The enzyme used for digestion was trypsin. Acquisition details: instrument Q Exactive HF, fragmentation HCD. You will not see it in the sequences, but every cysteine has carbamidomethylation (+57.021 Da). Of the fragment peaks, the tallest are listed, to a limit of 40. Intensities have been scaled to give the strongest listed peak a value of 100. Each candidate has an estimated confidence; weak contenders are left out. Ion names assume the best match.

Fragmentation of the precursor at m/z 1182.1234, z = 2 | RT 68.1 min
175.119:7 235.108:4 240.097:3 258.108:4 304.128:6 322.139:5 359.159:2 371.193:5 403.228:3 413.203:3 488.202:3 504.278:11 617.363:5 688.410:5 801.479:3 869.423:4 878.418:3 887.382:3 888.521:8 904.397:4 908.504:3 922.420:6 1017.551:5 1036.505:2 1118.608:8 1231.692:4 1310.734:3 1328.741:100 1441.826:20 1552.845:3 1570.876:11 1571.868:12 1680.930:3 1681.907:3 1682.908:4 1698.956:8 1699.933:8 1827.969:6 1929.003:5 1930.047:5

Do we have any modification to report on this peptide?
No, nothing to report.

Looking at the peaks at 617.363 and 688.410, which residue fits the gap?
The observed gap, 71.047, agrees with the residue mass of alanine (A), 71.037.

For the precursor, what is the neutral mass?
2362.232 Da, the result of (m/z minus 1.00728) times 2.

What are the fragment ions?
y(1) at 175.12, y(3) at 403.23, y(4) at 504.28, y(5) at 617.36, y(6) at 688.41, y(7) at 801.48, y(8) at 888.52, y(9) at 1017.55, y(10) at 1118.61, y(11) at 1231.69, y(12) at 1328.74, y(13) at 1441.83, y(14) at 1570.88, y(15) at 1698.96, y(16) at 1827.97, y(17) at 1929.00, b(3) at 322.14, b(8) at 922.42, y(12)-H2O at 1310.73, y(14)-H2O at 1552.85, y(15)-H2O at 1680.93, y(15)-NH3 at 1681.91, b(3)-H2O at 304.13, b(8)-H2O at 904.40, int(EQ-H2O) at 240.10, int(EQ) at 258.11, int(TEQ) at 359.16, int(QEL) at 371.19, int(TEQE) at 488.20, y(14) M+1 at 1571.87, y(15)-NH3 M+1 at 1682.91

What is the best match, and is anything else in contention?
YSALTEQELPLTESLALTIDR
Conf.: 99%

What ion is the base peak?
What appears at m/z 1328.741 is y(12), namely the last 12 residues (PLTESLALTIDR), charge 1+.